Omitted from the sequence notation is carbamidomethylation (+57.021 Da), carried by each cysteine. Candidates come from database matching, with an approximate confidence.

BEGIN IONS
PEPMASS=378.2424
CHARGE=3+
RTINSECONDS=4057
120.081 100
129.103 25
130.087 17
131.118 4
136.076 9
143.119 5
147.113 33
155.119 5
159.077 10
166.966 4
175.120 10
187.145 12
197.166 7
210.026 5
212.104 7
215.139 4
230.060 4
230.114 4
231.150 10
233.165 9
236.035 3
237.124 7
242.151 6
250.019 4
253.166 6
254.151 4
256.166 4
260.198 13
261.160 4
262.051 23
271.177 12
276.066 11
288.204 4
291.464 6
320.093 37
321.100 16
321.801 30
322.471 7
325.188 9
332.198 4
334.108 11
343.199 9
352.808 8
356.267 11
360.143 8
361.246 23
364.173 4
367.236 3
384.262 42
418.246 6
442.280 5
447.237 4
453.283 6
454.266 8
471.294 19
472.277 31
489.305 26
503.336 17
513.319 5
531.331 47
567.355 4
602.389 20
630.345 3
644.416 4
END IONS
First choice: KAALFLQTLK
Match confidence: 99%
Modifications: none
Molecular formula: C54H93N13O13
Mass error: +3.3 ppm
Explained intensity: 65%
Cleavages seen: 7 of 9
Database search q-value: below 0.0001
Species: Homo sapiens
Neutral mass: 1131.705 Da
Peak annotations: 147.113 (y1) | 260.198 (y2) | 361.246 (y3) | 489.305 (y4) | 602.389 (y5) | 271.177 (b3) | 384.262 (b4) | 531.331 (b5) | 644.416 (b6) | 129.103 (y1-H2O) | 130.087 (y1-NH3) | 471.294 (y4-H2O) | 472.277 (y4-NH3) | 253.166 (b3-H2O) | 254.151 (b3-NH3) | 367.236 (b4-NH3) | 513.319 (b5-H2O) | 356.267 (a4) | 503.336 (a5) | 187.145 (internal TL-CO) | 212.104 (internal QT-H2O) | 215.139 (internal TL) | 230.114 (internal QT) | 233.165 (internal LF-CO) | 242.151 (internal LQ) | 256.166 (internal AAL) | 261.160 (internal LF) | 325.188 (internal LQT-H2O) | 332.198 (internal ALF) | 343.199 (internal LQT) | 120.081 (F immonium)

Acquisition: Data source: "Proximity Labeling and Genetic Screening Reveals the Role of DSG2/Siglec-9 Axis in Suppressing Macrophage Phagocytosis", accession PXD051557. Sample source (organism): Homo sapiens. Sample conditions: strain: A375 melanoma cell line; material: cells; extract: streptavidin enrichment of biotinylated proteins. Proteins were digested with trypsin. Instrument used: Q Exactive. Fragmentation used: HCD.